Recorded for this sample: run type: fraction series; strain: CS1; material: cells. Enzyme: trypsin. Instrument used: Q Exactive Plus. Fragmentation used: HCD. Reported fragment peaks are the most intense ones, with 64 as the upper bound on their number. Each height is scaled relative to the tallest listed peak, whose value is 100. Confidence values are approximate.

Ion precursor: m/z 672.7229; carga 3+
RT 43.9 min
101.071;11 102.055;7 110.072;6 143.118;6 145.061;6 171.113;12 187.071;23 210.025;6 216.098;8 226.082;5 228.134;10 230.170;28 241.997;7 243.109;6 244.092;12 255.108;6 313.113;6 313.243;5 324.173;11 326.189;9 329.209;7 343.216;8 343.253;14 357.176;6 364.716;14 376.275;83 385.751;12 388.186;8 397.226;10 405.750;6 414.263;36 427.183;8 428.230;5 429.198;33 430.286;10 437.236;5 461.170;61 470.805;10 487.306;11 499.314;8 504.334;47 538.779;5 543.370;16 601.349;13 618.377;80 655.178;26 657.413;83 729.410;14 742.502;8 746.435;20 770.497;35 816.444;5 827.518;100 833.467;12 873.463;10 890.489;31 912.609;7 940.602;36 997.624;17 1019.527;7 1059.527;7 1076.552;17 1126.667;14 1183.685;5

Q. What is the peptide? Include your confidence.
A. [+229.1629]-ISLNIGLGEGSQNQK[+229.1629] 0.99

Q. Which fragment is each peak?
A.
imm. Q 101.071
imm. E 102.055
int. IG-CO 143.118
int. GS 145.061
int. IG 171.113
int. GE 187.071
int. SQ 216.098
int. GEG-H2O 226.082
int. LN 228.134
intact tag 230.170
int. QN 243.109
int. GEG 244.092
b1 343.253
int. GLGE 357.176
y1 376.275
b2 430.286
y6-NH3^2+ 437.236
y2-NH3 487.306
y2 504.334
y8^2+ 538.779
b3 543.370
y3-NH3 601.349
y3 618.377
b4 657.413
y4-NH3 729.410
a5 742.502
y4 746.435
b5 770.497
y5-NH3 816.444
b6 827.518
y5 833.467
y6-NH3 873.463
y6 890.489
a7 912.609
b7 940.602
b8 997.624
y7 1019.527
y8-NH3 1059.527
y8 1076.552
b9 1126.667
b10 1183.685

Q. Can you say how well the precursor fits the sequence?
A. Taking 672.7212 as the calculated m/z, the error equals +2.6 ppm.

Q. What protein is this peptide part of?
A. Large ribosomal subunit protein uL5 (rplE, A0A6P1ZE47), residues 34 to 48.